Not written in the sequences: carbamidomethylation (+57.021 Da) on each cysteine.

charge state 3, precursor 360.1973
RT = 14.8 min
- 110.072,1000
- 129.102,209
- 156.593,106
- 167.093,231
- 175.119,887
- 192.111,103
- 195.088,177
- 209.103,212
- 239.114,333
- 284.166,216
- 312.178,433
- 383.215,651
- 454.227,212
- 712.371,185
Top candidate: THKSEIAHR
Confidence: confident
Molecular formula: C45H75N17O14; Calculated monoisotopic mass: 1077.5679 Da; Explained intensity: 79%; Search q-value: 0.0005; Peptide ends: one end was not made by the enzyme; Stretches of unproven order: T1-H2, S4-I6
Fragment assignments: imm H at 110.07, y2++ at 156.59, y1 at 175.12, y3++ at 192.11, int AH at 209.10, b2 at 239.11, y2 at 312.18, y3 at 383.22, y6 at 712.37

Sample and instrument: The sample under study is from Equus caballus. Recorded for this sample: material: synovial fluid; extract: native (no depletion). Digestion was done with trypsin. Tandem mass spectra were obtained on Q Exactive.